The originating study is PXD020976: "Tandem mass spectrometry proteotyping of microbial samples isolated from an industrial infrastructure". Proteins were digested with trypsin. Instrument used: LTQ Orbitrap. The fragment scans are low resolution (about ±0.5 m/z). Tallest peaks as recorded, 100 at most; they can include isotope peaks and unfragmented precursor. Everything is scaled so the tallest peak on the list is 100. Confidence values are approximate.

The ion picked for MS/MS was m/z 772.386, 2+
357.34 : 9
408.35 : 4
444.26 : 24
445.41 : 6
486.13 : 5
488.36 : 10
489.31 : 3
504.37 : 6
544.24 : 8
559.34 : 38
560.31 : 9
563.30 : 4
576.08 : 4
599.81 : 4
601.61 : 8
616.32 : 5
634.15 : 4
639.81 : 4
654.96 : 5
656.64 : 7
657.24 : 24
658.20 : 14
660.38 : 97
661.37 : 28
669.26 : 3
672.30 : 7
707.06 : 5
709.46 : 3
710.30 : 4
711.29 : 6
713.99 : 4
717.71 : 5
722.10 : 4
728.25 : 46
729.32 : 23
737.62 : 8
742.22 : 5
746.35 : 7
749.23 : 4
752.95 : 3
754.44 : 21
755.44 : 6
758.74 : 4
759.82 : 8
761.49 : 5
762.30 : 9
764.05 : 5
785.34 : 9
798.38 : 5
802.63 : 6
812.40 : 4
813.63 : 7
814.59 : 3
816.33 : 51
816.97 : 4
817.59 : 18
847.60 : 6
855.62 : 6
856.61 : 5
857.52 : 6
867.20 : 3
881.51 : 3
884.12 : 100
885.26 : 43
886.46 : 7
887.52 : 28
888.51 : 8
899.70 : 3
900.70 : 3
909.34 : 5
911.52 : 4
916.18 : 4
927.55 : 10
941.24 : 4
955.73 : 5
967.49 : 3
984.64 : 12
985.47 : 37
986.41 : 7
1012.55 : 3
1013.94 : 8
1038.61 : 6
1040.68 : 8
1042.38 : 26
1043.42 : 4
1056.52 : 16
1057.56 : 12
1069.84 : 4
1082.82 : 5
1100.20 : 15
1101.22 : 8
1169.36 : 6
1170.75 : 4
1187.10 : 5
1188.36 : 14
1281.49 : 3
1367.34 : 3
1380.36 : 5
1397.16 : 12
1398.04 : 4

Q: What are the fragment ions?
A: 444.26 -> y4, 559.34 -> y5, 660.38 -> y6, 816.33 -> y8, 887.52 -> y9, 544.24 -> b5, 657.24 -> b6, 728.25 -> b7, 785.34 -> b8, 884.12 -> b9, 985.47 -> b10, 798.38 -> y8-H2O, 710.30 -> b7-H2O, 711.29 -> b7-NH3, 967.49 -> b10-H2O, 445.41 -> y4 iso1, 560.31 -> y5 iso1, 661.37 -> y6 iso1, 729.32 -> b7 iso1, 885.26 -> b9 iso1, 888.51 -> y9 iso1, 986.41 -> b10 iso1

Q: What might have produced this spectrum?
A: [-17.0265]-QFLDGLAGVTDPEAK (99%)